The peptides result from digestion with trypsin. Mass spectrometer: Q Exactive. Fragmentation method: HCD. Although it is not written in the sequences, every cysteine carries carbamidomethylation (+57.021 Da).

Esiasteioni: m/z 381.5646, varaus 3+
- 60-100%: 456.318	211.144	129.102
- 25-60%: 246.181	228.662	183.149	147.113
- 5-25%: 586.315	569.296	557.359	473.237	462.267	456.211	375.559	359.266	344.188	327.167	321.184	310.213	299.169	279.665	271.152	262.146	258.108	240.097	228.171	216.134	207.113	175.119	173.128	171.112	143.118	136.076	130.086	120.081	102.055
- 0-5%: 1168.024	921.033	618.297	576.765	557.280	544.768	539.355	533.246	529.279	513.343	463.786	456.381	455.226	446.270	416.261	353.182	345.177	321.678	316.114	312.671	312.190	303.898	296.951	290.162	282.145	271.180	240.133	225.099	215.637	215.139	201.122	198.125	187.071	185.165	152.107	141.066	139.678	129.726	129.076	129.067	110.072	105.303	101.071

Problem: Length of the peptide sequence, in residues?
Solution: Peptide length = 10 residues.

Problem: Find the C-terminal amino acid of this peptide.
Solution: That is lysine (K).

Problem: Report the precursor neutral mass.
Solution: Neutral mass = 3 × (m/z − 1.00728) = 1141.672 Da.

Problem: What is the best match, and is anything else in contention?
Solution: SKEQLTPLVK (prob. 99%)

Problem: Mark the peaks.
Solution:
101.071  imm. Q
102.055  imm. E
129.102  y1-18
130.086  y1-17
147.113  y1
183.149  int PL-28
198.125  b2-18
211.144  int PL
215.139  int LT
216.134  b2
228.171  y2-18
228.662  y4(2+)
240.097  int EQ-18
246.181  y2
258.108  int EQ
310.213  int PLV
312.190  int LTP
327.167  b3-18
344.188  b6(2+)
345.177  b3
359.266  y3
375.559  prec-18(3+)
455.226  b4-18
456.211  b4-17
456.318  y4
473.237  b4
539.355  y5-18
557.359  y5
569.296  b5-17
586.315  b5

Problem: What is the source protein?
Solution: Apolipoprotein A-II (APOA2, P02653), residues 45 to 54; number of other genes with the same peptide: 1.

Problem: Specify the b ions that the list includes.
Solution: b2, b3, b4, b5 and b6.

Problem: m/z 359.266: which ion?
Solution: m/z 359.266 is due to y3, that is, the last 3 residues (LVK), charge 1+.